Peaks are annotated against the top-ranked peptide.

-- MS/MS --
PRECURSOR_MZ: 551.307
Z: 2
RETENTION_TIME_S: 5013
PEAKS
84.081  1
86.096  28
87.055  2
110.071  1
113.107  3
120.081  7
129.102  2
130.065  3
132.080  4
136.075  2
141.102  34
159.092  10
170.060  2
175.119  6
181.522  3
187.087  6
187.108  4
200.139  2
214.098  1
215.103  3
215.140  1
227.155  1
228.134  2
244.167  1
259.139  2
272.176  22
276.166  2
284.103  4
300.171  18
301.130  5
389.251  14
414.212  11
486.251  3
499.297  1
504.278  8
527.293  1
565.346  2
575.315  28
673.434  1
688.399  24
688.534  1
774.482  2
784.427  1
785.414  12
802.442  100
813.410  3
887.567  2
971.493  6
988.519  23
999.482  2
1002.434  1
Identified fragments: Imm-L/I = 86.096, Imm-N = 87.055, Imm-W = 159.092, y1 = 175.119, internal NL-CO = 200.139, internal LT = 215.140, internal NL = 228.134, y2-NH3 = 259.139, a2 = 272.176, y2 = 276.166, b2 = 300.171, internal WN = 301.130, y3 = 389.251, b3 = 414.212, y8-NH3++ = 486.251, y4 = 504.278, b4 = 527.293, y5 = 575.315, y6 = 688.399, y7-H2O = 784.427, y7-NH3 = 785.414, y7 = 802.442, y8-NH3 = 971.493, y8 = 988.519
Possible sequences: {"IWNLADLTR": "99%"}
Modified residues: none
Molecular formula: C50H80N14O14
Explained intensity: 77%
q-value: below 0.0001
Protein match: Sarcalumenin/eps15 family protein (TGME49_231210, A0A125YPI0)
Protein positions: 486-494
Precursor neutral mass: 1100.599 Da
Order not shown by the fragments: none

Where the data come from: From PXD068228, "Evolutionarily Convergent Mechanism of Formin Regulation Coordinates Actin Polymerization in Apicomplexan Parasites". The sample analysed here came from Toxoplasma gondii ME49. Conditions of this sample: strain: ME49; extract: in-gel tryptic digest. The peptides result from digestion with trypsin. Instrument used: Orbitrap Eclipse.